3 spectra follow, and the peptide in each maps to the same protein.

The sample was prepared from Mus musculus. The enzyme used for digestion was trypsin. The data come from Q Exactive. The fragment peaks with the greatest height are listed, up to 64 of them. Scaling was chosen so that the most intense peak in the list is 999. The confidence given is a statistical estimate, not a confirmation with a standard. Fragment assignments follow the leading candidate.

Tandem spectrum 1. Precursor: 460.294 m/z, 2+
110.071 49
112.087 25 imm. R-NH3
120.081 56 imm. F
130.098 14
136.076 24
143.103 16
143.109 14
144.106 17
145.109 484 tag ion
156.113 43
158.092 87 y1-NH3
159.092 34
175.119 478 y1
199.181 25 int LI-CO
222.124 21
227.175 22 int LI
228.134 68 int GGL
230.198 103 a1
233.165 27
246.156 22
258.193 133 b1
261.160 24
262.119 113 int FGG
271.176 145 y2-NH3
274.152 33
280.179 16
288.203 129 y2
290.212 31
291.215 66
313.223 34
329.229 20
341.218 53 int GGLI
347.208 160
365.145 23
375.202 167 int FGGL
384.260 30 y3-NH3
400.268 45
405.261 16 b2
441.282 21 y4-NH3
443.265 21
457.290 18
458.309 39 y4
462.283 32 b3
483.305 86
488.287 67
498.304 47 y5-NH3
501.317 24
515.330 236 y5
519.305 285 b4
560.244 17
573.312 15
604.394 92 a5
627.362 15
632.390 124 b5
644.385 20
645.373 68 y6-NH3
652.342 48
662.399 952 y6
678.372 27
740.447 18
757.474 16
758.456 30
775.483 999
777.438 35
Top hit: [iTRAQ4plex]-IFGGLIR
ID confidence: near certain

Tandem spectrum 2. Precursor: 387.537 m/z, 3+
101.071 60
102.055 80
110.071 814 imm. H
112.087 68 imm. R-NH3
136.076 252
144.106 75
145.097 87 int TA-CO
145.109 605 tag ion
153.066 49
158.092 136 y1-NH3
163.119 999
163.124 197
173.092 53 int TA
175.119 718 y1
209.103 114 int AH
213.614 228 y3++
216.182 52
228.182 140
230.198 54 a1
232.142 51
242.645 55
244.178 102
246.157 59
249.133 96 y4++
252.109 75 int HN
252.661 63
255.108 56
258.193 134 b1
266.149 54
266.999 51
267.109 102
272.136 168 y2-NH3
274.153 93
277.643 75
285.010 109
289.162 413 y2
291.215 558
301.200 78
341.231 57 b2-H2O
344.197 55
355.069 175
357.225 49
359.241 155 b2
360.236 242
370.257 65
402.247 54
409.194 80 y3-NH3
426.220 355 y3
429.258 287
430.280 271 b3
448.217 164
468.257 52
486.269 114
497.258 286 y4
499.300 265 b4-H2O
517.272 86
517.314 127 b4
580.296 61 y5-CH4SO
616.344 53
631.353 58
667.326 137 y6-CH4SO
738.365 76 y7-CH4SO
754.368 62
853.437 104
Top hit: [iTRAQ4plex]-ITASM[Oxidation]AHNR
ID confidence: near certain

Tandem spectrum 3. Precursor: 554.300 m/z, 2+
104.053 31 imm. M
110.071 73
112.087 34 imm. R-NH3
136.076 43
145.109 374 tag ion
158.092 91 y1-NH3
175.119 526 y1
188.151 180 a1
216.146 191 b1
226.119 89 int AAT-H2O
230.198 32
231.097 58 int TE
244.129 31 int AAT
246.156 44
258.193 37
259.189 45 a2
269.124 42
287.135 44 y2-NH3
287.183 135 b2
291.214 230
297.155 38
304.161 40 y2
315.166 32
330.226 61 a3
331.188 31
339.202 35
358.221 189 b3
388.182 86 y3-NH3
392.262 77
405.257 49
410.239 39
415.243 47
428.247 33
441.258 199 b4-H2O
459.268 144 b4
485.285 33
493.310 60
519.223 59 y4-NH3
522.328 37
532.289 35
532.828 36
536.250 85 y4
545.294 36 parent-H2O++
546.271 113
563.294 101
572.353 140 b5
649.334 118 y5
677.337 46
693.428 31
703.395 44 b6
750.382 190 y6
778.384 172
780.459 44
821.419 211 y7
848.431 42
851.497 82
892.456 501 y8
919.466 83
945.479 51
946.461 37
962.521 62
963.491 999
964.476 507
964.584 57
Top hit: [iTRAQ4plex]-AAATLMTER
ID confidence: near certain

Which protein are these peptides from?
Band 3 anion transport protein (Slc4a1, P04919).

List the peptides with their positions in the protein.
AAATLMTER (297-305), ITASMAHNR (309-317), IFGGLIR (397-403).

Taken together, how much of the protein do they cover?
The covered part amounts to 25 of 929 residues (3%).